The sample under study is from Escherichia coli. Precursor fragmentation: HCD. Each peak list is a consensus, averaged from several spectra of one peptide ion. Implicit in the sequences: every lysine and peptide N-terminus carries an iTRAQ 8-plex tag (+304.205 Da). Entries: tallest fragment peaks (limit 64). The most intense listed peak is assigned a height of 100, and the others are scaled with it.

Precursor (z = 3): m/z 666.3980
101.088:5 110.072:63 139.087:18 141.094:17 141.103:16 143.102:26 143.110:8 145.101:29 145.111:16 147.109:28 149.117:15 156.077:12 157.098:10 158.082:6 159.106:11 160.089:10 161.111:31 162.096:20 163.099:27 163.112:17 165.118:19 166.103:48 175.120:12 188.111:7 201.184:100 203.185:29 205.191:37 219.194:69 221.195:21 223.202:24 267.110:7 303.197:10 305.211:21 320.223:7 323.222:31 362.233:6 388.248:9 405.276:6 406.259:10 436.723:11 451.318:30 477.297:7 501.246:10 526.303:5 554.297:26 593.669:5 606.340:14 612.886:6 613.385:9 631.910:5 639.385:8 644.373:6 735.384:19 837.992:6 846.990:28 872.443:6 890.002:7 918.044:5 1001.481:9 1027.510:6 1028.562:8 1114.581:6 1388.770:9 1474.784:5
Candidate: TAEEHEIKK
Match probability: 99%
Modifications: only the fixed ones; Monoisotopic mass: 1996.1721 Da; Intensity explained: 19%; Bonds covered: 8 of 8; Residues whose order the peaks leave open: none
Matched peaks: 110.072: imm. H, 305.211: cleaved tag, 406.259: b1, 436.723: b5^2+, 451.318: y1, 477.297: b2, 501.246: b6^2+, 606.340: b3, 631.910: y5^2+, 735.384: b4, 872.443: b5, 1001.481: b6, 1114.581: b7